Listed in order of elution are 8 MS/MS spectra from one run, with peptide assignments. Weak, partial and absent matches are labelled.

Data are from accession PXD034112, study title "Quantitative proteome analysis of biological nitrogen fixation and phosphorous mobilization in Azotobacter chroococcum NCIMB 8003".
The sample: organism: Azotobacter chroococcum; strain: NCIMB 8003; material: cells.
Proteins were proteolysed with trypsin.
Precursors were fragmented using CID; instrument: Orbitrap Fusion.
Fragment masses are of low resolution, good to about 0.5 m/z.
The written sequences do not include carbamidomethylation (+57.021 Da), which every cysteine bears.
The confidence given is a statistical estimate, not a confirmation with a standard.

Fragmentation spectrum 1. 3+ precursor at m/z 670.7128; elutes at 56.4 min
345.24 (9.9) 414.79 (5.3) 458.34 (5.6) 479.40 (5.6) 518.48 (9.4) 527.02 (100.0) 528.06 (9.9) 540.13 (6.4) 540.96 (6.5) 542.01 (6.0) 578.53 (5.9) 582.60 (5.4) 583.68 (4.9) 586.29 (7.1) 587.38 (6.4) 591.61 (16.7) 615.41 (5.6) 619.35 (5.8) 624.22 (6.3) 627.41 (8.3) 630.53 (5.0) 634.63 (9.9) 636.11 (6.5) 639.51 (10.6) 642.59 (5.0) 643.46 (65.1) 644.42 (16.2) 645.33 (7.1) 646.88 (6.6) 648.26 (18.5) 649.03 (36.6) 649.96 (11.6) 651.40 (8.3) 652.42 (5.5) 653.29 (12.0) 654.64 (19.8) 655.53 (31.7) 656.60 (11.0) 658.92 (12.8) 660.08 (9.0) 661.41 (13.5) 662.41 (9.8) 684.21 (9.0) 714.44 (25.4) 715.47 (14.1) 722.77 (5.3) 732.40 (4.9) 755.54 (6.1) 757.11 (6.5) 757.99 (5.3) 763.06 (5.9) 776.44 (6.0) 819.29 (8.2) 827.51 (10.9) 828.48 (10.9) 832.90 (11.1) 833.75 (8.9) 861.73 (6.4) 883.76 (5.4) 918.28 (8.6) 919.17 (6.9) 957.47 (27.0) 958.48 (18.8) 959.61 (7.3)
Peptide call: LAKLDSEAEPQLAGQLGIR at M+1
Match probability: 0.95
Modifications: none | Matched intensity: 50% | Precursor neutral mass: 2009.117 Da (M+1 peak) | Order taken from the database: L1-A8, P10-Q11, G17-I18
Fragment assignments: 345.24 y3; 458.34 y4; 479.40 b9++; 527.02 y10++; 586.29 y5; 591.61 y11++ or b11++; 639.51 b12-H2O++; 643.46 y6; 644.42 y6 isotope; 648.26 b12++; 684.21 b13++; 714.44 y7; 715.47 y7 isotope; 776.44 b15++; 827.51 y8; 828.48 b8; 832.90 b16++; 918.28 b18++; 957.47 b9; 958.48 b9 isotope

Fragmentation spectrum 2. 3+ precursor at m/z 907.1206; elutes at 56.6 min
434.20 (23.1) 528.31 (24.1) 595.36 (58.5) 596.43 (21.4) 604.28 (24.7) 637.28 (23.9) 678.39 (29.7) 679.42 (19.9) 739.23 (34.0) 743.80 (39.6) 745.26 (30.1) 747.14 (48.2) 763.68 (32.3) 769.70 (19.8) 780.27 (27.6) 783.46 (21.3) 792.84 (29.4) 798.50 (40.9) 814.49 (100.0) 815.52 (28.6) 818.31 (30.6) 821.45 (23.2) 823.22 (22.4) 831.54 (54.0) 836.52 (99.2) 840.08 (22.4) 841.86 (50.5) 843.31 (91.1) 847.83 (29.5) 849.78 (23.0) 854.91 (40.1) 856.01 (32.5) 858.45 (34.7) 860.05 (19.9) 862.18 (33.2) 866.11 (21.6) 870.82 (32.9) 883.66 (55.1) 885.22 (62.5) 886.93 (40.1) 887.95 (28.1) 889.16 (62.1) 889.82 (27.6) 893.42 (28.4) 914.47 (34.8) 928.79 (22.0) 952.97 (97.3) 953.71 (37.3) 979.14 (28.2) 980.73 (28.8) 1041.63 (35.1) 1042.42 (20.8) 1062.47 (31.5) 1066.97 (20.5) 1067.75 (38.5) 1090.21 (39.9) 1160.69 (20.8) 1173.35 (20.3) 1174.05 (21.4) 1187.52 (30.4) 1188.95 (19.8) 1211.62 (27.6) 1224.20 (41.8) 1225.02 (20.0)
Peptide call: AGGAPAGLPAPAAAGAAEMGSPVGNDQQQR at M+2
Match probability: 0.50
Precursor neutral mass: 2718.340 Da (M+2 peak)
Fragment assignments: 595.36 b8; 596.43 b8 isotope; 637.28 b17++; 823.22 y16++; 858.45 y17++; 1041.63 y9; 1062.47 y22++

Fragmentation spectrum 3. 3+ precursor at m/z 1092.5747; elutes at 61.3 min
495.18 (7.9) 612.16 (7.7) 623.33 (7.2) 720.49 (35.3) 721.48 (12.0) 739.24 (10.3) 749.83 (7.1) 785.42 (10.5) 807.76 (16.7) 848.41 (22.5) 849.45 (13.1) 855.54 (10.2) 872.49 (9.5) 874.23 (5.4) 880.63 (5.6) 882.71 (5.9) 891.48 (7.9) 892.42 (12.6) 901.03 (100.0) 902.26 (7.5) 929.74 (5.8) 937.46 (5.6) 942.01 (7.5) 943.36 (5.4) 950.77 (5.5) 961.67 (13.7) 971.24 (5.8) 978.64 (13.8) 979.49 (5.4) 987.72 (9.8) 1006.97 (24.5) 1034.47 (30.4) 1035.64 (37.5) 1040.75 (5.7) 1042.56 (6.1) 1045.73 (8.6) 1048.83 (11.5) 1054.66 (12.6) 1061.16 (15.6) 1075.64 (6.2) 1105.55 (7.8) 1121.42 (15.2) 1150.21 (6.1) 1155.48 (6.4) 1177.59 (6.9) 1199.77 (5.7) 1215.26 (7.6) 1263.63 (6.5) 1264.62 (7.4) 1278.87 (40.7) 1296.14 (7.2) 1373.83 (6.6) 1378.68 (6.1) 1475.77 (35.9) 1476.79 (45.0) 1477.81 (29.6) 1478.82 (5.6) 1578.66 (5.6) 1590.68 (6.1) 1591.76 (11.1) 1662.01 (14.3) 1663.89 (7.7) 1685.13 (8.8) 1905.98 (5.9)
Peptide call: TEETLAN[+0.9840]LKKVESAVADPDSAASVQPAYVDR
Match probability: 0.70
Other candidates: TEETLANLKKVESAVADPDSAASVQPAYVDR at M+1 (confidence 0.20)
A deamidated peptide is hard to tell from a heavier isotope of the unmodified one.
Precursor neutral mass: 3274.702 Da
Fragment assignments for the leading candidate: 623.33 y5; 720.49 y6; 721.48 y6 isotope; 807.76 b15++; 848.41 y7; 849.45 y7 isotope; 855.54 b8-H2O; 892.42 b17-H2O++ or b17-NH3++; 901.03 b17++; 1006.97 b19++; 1034.47 y9; 1105.55 y10; 1121.42 b22++; 1263.63 y12; 1278.87 b25++; 1378.68 y13; 1475.77 y14; 1590.68 y15; 1662.01 y16

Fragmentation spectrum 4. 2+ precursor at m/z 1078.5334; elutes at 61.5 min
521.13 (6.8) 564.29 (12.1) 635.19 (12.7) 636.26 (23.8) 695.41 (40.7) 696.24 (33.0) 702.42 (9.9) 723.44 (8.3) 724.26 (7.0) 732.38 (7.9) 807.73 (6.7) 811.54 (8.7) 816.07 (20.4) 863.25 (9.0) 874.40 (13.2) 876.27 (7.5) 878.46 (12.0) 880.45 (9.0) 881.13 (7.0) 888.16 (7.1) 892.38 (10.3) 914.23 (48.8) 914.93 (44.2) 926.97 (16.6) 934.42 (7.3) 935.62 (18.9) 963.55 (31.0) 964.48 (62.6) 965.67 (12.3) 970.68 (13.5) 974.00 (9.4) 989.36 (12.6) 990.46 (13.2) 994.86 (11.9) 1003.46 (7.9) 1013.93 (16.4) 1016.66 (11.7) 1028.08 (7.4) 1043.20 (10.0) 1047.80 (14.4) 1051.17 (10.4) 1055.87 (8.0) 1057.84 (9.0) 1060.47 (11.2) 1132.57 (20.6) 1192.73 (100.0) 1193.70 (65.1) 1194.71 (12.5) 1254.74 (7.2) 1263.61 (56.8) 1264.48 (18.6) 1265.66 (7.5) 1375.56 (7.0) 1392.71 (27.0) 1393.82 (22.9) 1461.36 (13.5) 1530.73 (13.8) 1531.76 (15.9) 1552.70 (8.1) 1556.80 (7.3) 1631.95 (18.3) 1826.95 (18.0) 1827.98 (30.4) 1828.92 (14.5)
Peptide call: NTIPVTHEAPMPGDLFMER at M+1
Match probability: 0.99
Modifications: none | Matched intensity: 51% | Precursor neutral mass: 2155.052 Da (M+1 peak) | Order taken from the database: N1-T2, P4-V5, T6-H7, P12-D14, L15-R19
Fragment assignments: 564.29 y4-H2O; 695.41 y5; 816.07 y14++; 874.40 b8-H2O; 892.38 b8; 914.23 y16++; 963.55 b9; 964.48 y8; 965.67 y8 isotope; 970.68 y17++; 1060.47 b10; 1192.73 y10; 1193.70 y10 isotope; 1263.61 y11; 1264.48 y11 isotope; 1375.56 y12-NH3; 1392.71 y12; 1393.82 y12 isotope; 1556.80 b15-NH3; 1826.95 y16

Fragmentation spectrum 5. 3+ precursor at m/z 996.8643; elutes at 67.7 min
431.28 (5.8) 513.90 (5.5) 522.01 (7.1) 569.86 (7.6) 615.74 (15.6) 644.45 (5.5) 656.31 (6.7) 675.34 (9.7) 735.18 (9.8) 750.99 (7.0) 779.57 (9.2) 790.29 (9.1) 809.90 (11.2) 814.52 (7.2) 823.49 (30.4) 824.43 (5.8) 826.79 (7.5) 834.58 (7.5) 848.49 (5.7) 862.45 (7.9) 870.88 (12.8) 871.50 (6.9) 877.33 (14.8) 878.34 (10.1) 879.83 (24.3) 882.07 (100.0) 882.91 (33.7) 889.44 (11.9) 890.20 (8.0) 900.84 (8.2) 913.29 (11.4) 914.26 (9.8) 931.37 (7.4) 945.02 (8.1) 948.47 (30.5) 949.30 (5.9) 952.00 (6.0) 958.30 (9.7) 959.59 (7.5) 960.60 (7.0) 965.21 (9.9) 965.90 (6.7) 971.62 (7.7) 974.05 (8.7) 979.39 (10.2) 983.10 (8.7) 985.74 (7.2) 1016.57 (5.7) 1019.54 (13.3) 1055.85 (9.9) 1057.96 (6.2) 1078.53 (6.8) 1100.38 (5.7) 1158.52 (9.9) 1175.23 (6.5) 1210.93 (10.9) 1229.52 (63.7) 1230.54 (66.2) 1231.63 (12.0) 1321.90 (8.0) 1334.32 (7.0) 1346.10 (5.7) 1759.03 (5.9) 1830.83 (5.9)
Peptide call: FINTM[+15.9949]TQKPVVEQLLPLAASDDEGVQK at M+1
Match probability: 0.90
Modifications: oxidation on M5 | Matched intensity: 35% | Precursor neutral mass: 2987.571 Da (M+1 peak) | Order taken from the database: F1-L14, P16-L17, D22-E23, G24-K27
Fragment assignments: 431.28 y4; 615.74 y12++; 675.34 y6; 790.29 y7; 814.52 b14-H2O++; 823.49 b14++; 870.88 b15-H2O++; 877.33 y8; 878.34 y8 isotope; 879.83 b15++; 931.37 y9-NH3; 948.47 y9; 949.30 y9 isotope; 1019.54 y10; 1055.85 b19++; 1158.52 b10-H2O; 1229.52 y12; 1759.03 b15

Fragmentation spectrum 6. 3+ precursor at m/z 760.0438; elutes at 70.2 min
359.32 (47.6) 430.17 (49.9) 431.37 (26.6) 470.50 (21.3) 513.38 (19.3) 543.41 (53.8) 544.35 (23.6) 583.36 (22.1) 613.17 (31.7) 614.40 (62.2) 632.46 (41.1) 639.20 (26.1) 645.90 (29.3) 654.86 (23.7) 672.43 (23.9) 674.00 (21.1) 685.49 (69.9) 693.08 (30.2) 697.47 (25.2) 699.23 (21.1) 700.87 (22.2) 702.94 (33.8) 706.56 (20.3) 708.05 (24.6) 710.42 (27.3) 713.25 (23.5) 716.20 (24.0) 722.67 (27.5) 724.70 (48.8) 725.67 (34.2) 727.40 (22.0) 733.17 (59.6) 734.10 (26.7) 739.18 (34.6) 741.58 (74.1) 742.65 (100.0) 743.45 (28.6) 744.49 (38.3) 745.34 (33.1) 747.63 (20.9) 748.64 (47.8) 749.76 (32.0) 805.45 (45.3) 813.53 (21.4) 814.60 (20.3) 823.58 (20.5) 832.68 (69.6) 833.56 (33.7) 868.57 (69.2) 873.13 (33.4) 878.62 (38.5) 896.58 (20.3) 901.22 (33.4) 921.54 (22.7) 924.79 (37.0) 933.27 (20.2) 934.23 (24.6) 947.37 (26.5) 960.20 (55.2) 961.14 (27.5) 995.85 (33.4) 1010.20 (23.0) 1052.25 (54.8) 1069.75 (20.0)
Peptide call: SM[+15.9949]GVDVQ[+0.9840]GMSAEQGAQAALAAIR
Match probability: 0.70
Other candidates: SM[+15.9949]GVDVQGMSAEQ[+0.9840]GAQAALAAIR (confidence 0.10); SM[+15.9949]GVDVQGMSAEQGAQ[+0.9840]AALAAIR (confidence 0.05)
Precursor neutral mass: 2277.110 Da
Fragment assignments for the leading candidate: 359.32 y3; 430.17 y4; 543.41 y5; 544.35 y5 isotope; 614.40 y6; 685.49 y7; 744.49 y15++; 813.53 y8; 868.57 b18++; 995.85 b21++; 1069.75 y11

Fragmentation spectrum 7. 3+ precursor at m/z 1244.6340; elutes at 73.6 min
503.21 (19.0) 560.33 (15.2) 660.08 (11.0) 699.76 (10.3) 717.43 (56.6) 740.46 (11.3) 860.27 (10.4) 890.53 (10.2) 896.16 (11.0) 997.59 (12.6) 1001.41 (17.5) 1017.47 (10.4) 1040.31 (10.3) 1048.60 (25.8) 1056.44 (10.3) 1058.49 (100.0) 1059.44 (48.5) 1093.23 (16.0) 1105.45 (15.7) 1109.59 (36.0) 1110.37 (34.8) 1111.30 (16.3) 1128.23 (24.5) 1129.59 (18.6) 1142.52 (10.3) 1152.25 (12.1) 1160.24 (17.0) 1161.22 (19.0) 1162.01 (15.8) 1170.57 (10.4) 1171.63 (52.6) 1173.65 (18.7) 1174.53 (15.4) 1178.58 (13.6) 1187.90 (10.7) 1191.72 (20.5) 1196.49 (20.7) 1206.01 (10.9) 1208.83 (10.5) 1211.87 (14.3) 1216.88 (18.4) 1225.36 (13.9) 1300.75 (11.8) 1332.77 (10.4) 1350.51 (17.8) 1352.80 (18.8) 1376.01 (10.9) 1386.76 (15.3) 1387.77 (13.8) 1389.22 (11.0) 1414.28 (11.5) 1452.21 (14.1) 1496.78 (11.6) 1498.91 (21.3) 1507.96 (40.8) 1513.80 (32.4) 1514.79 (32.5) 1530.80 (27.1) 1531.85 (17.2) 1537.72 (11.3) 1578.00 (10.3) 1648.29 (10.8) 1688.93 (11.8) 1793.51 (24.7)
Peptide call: QLQDFAADKGLYYPVDFASAGSSQIGGNIGTNAGGIK at M+1
Match probability: 0.90
Modifications: none | Matched intensity: 47% | Precursor neutral mass: 3730.880 Da (M+1 peak) | Order taken from the database: Q1-K9, G10-Y12, P14-A18, S19-A20, G27-I29, G30-K37
Fragment assignments: 717.43 y8; 1001.41 y11; 1017.47 b9; 1056.44 b10-H2O or b19-H2O++; 1058.49 y12; 1059.44 y12 isotope; 1109.59 y24++; 1129.59 b21++; 1170.57 b11-NH3; 1171.63 y13; 1216.88 b23++; 1350.51 b12; 1386.76 y15; 1387.77 y15 isotope; 1496.78 b13-NH3; 1498.91 b29-H2O++; 1507.96 b29++; 1513.80 b13; 1530.80 y17; 1531.85 y17 isotope; 1688.93 y19

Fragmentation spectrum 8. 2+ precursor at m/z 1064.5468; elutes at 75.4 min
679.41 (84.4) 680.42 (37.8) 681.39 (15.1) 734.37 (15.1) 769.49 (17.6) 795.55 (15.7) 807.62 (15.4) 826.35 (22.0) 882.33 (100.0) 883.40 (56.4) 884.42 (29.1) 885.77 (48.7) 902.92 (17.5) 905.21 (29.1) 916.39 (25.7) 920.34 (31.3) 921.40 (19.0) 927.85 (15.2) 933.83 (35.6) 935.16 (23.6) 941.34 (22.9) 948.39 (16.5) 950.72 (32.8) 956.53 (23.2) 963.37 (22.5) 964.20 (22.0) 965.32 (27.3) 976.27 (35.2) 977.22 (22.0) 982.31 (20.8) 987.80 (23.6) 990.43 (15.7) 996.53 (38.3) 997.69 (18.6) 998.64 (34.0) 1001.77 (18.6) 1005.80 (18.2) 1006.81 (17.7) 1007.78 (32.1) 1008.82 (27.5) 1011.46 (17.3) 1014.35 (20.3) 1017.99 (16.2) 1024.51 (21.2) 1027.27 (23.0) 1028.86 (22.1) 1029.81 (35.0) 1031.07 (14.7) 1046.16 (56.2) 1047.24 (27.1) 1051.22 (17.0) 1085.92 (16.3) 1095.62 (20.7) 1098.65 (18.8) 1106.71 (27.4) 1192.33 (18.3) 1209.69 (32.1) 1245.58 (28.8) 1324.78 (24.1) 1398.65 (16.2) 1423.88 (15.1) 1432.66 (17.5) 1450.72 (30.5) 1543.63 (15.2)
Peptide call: SDYPNQVN[+0.9840]NVLGFPFIFR
Match probability: 0.85
Other candidates: SDYPNQVNN[+0.9840]VLGFPFIFR (confidence 0.10)
The doubt is over which residue is modified.
Modifications: deamidation on N8 | Matched intensity: 26% | Precursor neutral mass: 2127.079 Da | Order taken from the database: S1-Y3, P4-Q6, P14-R18
Fragment assignments for the leading candidate: 679.41 y5; 680.42 y5 isotope; 826.35 y6; 882.33 y15++; 996.53 y8; 997.69 y8 isotope; 1095.62 y9; 1209.69 y10; 1245.58 b11; 1324.78 y11; 1423.88 y12; 1432.66 b13-NH3